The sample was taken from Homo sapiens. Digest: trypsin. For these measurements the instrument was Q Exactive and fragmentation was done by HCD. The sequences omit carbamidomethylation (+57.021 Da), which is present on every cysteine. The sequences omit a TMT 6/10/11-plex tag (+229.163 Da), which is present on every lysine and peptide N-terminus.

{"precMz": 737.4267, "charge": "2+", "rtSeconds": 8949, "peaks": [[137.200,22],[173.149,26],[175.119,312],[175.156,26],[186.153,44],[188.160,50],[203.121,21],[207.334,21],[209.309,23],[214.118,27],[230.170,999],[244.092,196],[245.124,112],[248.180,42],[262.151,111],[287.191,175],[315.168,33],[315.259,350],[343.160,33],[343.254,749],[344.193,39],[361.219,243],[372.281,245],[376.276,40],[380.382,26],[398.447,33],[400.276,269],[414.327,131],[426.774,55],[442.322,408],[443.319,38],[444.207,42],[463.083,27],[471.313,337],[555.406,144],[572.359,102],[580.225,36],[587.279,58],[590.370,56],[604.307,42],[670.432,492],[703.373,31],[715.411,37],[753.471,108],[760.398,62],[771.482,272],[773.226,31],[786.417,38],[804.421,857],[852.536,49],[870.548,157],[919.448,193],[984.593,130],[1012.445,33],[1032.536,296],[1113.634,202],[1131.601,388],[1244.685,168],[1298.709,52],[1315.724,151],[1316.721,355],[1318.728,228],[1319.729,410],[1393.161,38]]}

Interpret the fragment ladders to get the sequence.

The precursor m/z of 737.4267 at charge 2+ translates to a neutral mass of 1472.839 Da.

Reading the y ions from the C-terminus, with water plus a proton (19.018) as the start:
y1 175.119: +156.101 = R
y2 262.151: +87.032 = S
y3 361.219: +99.068 = V
y5 604.307: +243.088 = possibly D + Q, or E + N, or G + W
y6 703.373: +99.066 = V
y7 804.421: +101.048 = T
y8 919.448: +115.027 = D
y9 1032.536: +113.088 = L/I
y10 1131.601: +99.065 = V
How far from the last y ion to MH+? 342.25 = L/I with the terminal +229.16

With a proton (1.007) as the starting point, the b ladder from the N-terminus reads:
b1 343.254: +342.247 = L/I with the terminal +229.16
b2 442.322: +99.068 = V
b3 555.406: +113.084 = L/I
b4 670.432: +115.026 = D
b5 771.482: +101.050 = T
b6 870.548: +99.066 = V
b7 984.593: +114.045 = N
b8 1113.634: +129.041 = E
Last b -> MH+ - H2O (whole peptide): 342.20 = a gap (residues unknown)

Spectrum assigned to LVLDTVNEVSR (calc. 1472.840 Da). The masses do not tell L from I, so that choice is not read from the ladders.

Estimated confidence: confident
Peak assignments:
175.12,y1
262.15,y2
361.22,y3
604.31,y5
703.37,y6
804.42,y7
919.45,y8
1032.54,y9
1131.60,y10
343.25,b1
442.32,b2
555.41,b3
670.43,b4
771.48,b5
870.55,b6
984.59,b7
1113.63,b8
245.12,y2-NH3
344.19,y3-NH3
587.28,y5-NH3
786.42,y7-H2O
753.47,b5-H2O
852.54,b6-H2O
315.26,a1
414.33,a2
214.12,internal-VN
244.09,internal-NE
315.17,internal-TVN
343.16,internal-VNE
444.21,internal-TVNE
230.17,tag ion